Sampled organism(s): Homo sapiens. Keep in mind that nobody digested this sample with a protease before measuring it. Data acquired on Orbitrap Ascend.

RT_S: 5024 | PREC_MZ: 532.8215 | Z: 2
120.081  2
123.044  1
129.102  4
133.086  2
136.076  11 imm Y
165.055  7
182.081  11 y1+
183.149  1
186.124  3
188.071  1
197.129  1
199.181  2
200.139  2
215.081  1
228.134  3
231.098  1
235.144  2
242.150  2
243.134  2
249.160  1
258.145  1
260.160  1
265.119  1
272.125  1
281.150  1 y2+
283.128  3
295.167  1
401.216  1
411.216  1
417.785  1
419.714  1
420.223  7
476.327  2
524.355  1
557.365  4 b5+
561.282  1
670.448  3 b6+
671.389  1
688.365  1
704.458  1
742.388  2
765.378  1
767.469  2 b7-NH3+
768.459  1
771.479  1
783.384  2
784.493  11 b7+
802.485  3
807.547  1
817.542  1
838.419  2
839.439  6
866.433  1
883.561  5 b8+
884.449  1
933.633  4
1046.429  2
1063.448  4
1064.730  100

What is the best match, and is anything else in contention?
KTLTLINVY, probability 0.99